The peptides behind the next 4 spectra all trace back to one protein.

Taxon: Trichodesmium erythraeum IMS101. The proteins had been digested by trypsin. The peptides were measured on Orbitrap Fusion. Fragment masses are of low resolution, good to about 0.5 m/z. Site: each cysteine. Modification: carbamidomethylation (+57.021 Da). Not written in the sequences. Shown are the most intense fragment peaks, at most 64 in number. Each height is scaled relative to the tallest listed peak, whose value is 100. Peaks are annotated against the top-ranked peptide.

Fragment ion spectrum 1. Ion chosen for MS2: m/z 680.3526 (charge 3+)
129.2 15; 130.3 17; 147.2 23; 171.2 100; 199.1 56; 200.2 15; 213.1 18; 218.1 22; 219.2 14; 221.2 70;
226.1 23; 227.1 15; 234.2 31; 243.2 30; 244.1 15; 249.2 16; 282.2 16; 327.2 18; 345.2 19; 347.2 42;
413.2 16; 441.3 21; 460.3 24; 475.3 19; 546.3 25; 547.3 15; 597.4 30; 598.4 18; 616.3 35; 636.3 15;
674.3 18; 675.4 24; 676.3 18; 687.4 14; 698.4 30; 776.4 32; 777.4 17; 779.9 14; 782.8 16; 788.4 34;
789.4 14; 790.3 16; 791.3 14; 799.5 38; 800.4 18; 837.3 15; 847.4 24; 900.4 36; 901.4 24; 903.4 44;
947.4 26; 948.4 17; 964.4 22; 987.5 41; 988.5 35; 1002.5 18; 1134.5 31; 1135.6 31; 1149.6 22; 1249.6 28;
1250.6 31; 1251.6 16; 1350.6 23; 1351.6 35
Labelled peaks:
147.2  y1+ +K
234.2  y2+ +S
347.2  y3+ +L
460.3  y4+ +I
597.4  y5+ +H
698.4  y6+ +T
799.5  y7+ +T
900.4  y8+ +T
987.5  y9+ +S
1134.5  y10+ +F
1249.6  y11+ +D
1350.6  y12+ +T
199.1  b2+ +VV
345.2  b6++
847.4  b15++
903.4  b16++ +L
947.4  b17++ +S
282.2  b3-H2O+
171.2  a2+
790.3  b7+ or b14++
674.3  parent-H2O+++
800.4  y7+ iso1
901.4  y8+ iso1
Shortlist:
- VVTFNQTDFSTTTHILSK [confident, 99%]

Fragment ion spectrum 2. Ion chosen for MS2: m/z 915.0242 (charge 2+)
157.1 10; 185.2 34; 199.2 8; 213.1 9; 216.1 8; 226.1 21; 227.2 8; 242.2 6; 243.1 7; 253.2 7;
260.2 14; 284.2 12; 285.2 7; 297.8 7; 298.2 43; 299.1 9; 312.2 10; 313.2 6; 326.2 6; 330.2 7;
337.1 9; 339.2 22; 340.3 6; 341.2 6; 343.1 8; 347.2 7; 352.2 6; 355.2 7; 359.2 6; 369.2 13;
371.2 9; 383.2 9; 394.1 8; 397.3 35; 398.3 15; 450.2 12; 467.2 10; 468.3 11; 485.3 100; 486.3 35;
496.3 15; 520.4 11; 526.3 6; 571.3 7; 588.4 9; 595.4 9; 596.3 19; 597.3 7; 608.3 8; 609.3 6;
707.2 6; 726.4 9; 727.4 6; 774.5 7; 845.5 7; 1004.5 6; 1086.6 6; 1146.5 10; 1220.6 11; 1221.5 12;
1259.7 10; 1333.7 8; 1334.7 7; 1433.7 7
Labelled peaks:
260.2  y2+ +LK
485.3  y4+ +PQ
726.4  y6+ +LQ
1004.5  y8+ +DY
1220.6  y10+ +TD
1333.7  y11+ +L
185.2  b2+ +AL
298.2  b3+ +L
397.3  b4+ +V
496.3  b5+ +V
242.2  y2-H2O+
243.1  y2-NH3+
371.2  y3-NH3+
467.2  y4-H2O+
595.4  y5-H2O+
596.3  y5-NH3+
157.1  a2+
369.2  a4+
468.3  y4-NH3+ or a5+
486.3  y4+ iso1
597.3  y5-NH3+ iso1
1334.7  y11+ iso1
Shortlist:
- ALLVVLTDDYLQPQLK [confident, 99%]

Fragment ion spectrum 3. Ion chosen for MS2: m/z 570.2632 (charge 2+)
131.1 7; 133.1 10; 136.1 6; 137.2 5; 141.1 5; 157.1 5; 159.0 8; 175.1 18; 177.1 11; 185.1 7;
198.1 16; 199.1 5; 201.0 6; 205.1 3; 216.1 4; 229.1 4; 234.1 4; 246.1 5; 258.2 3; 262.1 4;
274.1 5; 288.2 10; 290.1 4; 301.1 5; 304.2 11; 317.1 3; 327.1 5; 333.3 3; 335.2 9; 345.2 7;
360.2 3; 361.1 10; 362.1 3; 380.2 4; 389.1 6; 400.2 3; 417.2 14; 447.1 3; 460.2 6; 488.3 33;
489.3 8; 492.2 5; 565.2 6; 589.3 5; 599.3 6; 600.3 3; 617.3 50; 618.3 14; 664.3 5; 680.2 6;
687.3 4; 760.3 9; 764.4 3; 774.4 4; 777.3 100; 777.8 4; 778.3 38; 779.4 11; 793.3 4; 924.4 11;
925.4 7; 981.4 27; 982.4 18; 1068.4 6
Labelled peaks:
175.1  y1+ +R
304.2  y2+ +E
417.2  y3+ +I
488.3  y4+ +A
617.3  y5+ +E
777.3  y6+ +C
389.1  y6++
924.4  y7+ +F
981.4  y8+ +G
1068.4  y9+ +S
159.0  b2+ +AS
216.1  b3+ +G
157.1  y1-H2O+
400.2  y3-NH3+
599.3  y5-H2O+
760.3  y6-NH3+
141.1  b2-H2O+
198.1  b3-H2O+
345.2  b4-H2O+
131.1  a2+
335.2  a4+
489.3  y4+ iso1
618.3  y5+ iso1
925.4  y7+ iso1
982.4  y8+ iso1
Shortlist:
- ASGFCEAIER [confident, 99%]

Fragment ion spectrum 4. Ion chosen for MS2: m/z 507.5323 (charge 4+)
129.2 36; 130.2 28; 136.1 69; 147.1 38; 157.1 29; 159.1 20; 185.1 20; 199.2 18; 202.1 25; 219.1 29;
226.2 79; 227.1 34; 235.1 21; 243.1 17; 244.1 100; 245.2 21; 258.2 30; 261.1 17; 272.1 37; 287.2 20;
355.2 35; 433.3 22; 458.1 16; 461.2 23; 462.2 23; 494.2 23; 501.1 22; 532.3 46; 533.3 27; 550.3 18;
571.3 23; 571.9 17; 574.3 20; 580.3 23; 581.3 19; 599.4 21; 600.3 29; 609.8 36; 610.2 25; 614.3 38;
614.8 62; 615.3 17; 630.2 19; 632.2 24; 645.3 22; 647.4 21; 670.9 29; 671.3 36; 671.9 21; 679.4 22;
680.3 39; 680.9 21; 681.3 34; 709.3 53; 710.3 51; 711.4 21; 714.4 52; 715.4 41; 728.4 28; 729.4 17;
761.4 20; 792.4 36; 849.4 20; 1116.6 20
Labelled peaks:
147.1  y1+ +K
244.1  y2+ +P
599.4  y5+ +IIE
728.4  y6+ +E
632.2  y10++
680.3  y11++ +P
202.1  b2+ +SN
129.2  y1-H2O+
226.2  y2-H2O+
185.1  b2-NH3+
729.4  y6+ iso1
Shortlist:
- SNPQIKPHFHIEIIEPK [confident, 99%]

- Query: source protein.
  YcaO domain-containing protein (Tery_2355, Q112J9).

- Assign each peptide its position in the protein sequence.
  SNPQIKPHFHIEIIEPK (2-18), ALLVVLTDDYLQPQLK (150-165), VVTFNQTDFSTTTHILSK (284-301), ASGFCEAIER (412-421).

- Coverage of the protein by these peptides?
  Coverage 8% (61/769 residues).